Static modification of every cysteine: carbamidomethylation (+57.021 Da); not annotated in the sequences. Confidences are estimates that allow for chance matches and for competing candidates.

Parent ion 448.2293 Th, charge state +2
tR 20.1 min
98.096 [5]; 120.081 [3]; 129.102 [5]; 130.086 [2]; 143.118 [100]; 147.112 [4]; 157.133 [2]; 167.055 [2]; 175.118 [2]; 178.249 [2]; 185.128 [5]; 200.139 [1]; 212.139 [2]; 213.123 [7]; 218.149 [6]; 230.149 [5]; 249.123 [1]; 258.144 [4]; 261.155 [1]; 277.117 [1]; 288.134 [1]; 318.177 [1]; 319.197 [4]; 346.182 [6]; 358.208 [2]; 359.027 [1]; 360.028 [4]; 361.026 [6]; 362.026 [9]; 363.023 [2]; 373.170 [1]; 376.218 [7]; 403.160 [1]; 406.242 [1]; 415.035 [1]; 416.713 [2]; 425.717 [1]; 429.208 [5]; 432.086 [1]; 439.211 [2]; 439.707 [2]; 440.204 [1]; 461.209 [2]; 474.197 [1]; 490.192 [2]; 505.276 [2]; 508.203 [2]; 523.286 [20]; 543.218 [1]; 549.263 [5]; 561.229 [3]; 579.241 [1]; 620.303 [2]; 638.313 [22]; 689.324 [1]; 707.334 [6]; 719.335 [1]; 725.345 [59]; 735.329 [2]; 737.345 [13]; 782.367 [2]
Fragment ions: nothing assigned
Ranking: unidentified

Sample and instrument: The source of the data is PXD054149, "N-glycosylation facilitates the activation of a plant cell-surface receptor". The origin of the sample is Arabidopsis thaliana. Sample conditions: material: seedlings, MIK2-HA gel band; genotype: 35S::MIK2-HA overexpression; time: 2 weeks; medium: 1/2 MS plates; extract: anti-HA immunoprecipitation, in-gel trypsin digest. Digestion enzyme: trypsin. Run on Orbitrap Fusion Lumos, fragmented with HCD.